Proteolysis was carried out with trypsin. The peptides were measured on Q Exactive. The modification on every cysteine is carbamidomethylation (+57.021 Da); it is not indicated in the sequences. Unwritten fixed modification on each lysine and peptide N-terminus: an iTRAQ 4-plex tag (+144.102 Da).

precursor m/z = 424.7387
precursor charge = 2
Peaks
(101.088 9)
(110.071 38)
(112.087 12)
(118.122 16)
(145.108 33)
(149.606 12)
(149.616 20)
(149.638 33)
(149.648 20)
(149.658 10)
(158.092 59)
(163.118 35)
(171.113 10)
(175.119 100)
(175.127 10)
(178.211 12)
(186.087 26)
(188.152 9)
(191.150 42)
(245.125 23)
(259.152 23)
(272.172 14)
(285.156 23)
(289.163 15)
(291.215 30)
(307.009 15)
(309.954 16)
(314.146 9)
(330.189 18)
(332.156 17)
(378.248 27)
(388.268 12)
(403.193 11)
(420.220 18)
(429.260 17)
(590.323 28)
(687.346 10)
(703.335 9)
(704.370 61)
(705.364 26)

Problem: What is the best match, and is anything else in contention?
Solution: NAVASSR
Reliability: probable, 85%
Competing matches: none

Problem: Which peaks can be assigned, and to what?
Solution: y1 at 175.119, y1-NH3 at 158.092, intact tag at 145.108, y6 at 590.323, b1 at 259.152, y2-NH3 at 245.125, b2 at 330.189, y4 at 420.220, y3-NH3 at 332.156, b3 at 429.260, imm. R-NH3 at 112.087, y4-NH3 at 403.193

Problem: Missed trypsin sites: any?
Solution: No, none.